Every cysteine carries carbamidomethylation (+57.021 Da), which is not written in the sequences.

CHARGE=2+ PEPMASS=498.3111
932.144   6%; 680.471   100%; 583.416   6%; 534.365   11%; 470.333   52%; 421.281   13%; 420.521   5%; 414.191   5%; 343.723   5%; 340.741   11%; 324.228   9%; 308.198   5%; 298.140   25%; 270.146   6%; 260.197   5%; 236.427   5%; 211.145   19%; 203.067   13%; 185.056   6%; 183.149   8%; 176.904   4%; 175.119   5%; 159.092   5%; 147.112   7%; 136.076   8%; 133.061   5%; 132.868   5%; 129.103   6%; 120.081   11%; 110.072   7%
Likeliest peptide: DSIPLPIIK (99%)
Chemical formula: C47H82N10O13
Error: +1.4 ppm
Matched intensity: 78%
From protein: Ral GTPase-activating protein subunit beta (Ralgapb, Q8BQZ4)
Protein positions: 102-110
Precursor neutral mass: 994.608 Da
Fragment assignments: y1-18 129.103, y1 147.112, internal-IP-28 183.149, b2-18 185.056, b2 203.067, internal-IP 211.145, y2 260.197, b3-18 298.140, internal-PLP 308.198, internal-IPL 324.228, y6^2 340.741, internal-IPLP 421.281, y4 470.333, internal-PLPII 534.365, y5 583.416, y6 680.471

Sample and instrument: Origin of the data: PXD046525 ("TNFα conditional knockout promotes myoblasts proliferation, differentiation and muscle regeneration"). Taxonomy: Mus musculus. Recorded for this sample: material: primary myoblasts; genotype: floxed control (Tnf flox); time: 2 days differentiation; extract: nuclear protein fraction. Enzyme used for proteolysis: trypsin. How were the spectra acquired? On Orbitrap Exploris 480, using HCD.